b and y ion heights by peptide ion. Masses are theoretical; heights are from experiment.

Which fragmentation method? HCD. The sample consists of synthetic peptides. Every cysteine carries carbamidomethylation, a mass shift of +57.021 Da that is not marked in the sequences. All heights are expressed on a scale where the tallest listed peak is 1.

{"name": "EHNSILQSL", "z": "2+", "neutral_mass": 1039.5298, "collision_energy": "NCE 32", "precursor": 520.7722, "peak_mz": [110.071,132.102,219.134,267.109,291.138,347.193,347.680,381.152,411.709,455.225,460.277,468.184,581.268,694.352,822.410,909.442], "intensity": [0.03,0.50,1.00,0.30,0.03,0.07,0.05,0.19,0.01,0.02,0.02,0.44,0.80,0.69,0.22,0.06], "label": ["immonium H","y1","y2","b2","b5^2","y3","b6^2","b3","b7^2","b8^2","y4","b4","b5","b6","b7","b8"]}

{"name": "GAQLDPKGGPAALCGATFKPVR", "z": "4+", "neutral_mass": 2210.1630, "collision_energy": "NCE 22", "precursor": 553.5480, "peak_mz": [129.066,175.119,257.124,370.208,383.546,438.259,461.243,463.255,482.262,485.235,496.762,518.274,532.280,574.816,576.319,610.334,614.661,645.853,652.356,695.042,722.890,751.401,824.426], "intensity": [0.16,0.04,0.26,0.05,0.04,0.03,0.02,0.08,0.03,0.11,0.02,0.19,0.12,0.09,1.00,0.14,0.48,0.04,0.87,0.41,0.04,0.05,0.05], "label": ["b2","y1","b3","b4","y10^3","y8^2","b10^2","y13^3","y14^3","b5","b11^2","y9^2","b12^2","y10^2","y17^3","y11^2","y18^3","y12^2","y19^3","y20^3","y14^2","y15^2","b9"]}

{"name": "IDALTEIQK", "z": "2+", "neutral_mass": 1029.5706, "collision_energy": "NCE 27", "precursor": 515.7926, "peak_mz": [147.113,229.118,259.153,275.171,300.155,309.676,366.219,388.255,401.737,413.239,459.251,514.287,517.298,618.346,643.330,731.430,756.414,802.467,884.472,917.494], "intensity": [0.07,0.99,0.01,0.13,0.57,0.01,0.01,0.11,0.01,0.05,0.01,0.01,0.13,0.81,0.04,0.37,0.01,1.00,0.01,0.80], "label": ["y1","b2","y4^2","y2","b3","y5^2","y6^2","y3","y7^2","b4","y8^2","b5","y4","y5","b6","y6","b7","y7","b8","y8"]}

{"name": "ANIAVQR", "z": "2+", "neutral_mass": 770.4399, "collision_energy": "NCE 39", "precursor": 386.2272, "peak_mz": [175.119,186.087,299.171,303.178,402.246,473.283,586.367], "intensity": [1.00,0.55,0.09,0.20,0.37,0.74,0.23], "label": ["y1","b2","b3","y2","y3","y4","y5"]}

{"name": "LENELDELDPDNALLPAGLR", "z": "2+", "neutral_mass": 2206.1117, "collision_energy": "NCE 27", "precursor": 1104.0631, "peak_mz": [175.119,243.134,288.203,345.224,357.177,416.262,486.219,513.314,599.304,626.398,714.330,739.482,810.520,843.373,924.562,956.457,1039.589,1071.484,1136.642,1251.669,1364.753,1397.607,1468.644,1493.796,1581.728,1608.823,1694.812,1721.907], "intensity": [0.05,0.03,0.01,0.04,0.10,0.02,0.13,1.00,0.08,0.18,0.09,0.07,0.04,0.11,0.05,0.07,0.02,0.11,0.63,0.32,0.12,0.01,0.03,0.06,0.03,0.12,0.03,0.03], "label": ["y1","b2","y2","y3","b3","y4","b4","y5","b5","y6","b6","y7","y8","b7","y9","b8","y10","b9","y11","y12","y13","b12","b13","y14","b14","y15","b15","y16"]}

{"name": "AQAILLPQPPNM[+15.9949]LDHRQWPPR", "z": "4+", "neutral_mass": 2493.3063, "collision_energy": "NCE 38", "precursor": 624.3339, "peak_mz": [175.119,200.103,271.140,369.224,384.224,488.765,497.308,521.593,546.278,553.944,555.304,602.820,683.362,781.886,828.432,830.412,976.522], "intensity": [0.45,0.60,0.41,0.13,0.14,1.00,0.13,0.10,0.05,0.17,0.07,0.10,0.09,0.15,0.19,0.48,0.32], "label": ["y1","b2","b3","y3","b4","y7^2","b5","y12^3","y8^2","y13^3","y4","y9^2","y5","y12^2","b15^2","y13^2","y7"]}

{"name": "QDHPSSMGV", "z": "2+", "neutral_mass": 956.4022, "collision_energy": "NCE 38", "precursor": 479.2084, "peak_mz": [118.086,175.108,283.122,306.148,381.152,478.204,652.269], "intensity": [1.00,0.90,0.08,0.07,0.65,0.07,0.22], "label": ["y1","y2","b5^2","y3","b3","b4","b6"]}

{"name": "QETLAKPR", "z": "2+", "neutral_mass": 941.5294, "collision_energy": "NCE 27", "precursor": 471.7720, "peak_mz": [175.119,258.108,272.172,292.698,343.221,359.156,400.267,407.743,471.304,472.240,584.388,685.436], "intensity": [0.11,0.14,0.50,0.12,0.26,0.08,0.12,0.11,0.39,1.00,0.25,0.64], "label": ["y1","b2","y2","y5^2","y6^2","b3","y3","y7^2","y4","b4","y5","y6"]}

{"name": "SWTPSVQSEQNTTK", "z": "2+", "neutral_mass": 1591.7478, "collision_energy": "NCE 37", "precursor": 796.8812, "peak_mz": [147.113,274.119,463.251,807.384,935.443,1034.511,1121.543,1218.596], "intensity": [1.00,0.81,0.18,0.35,0.32,0.30,0.30,0.55], "label": ["y1","b2","y4","y7","y8","y9","y10","y11"]}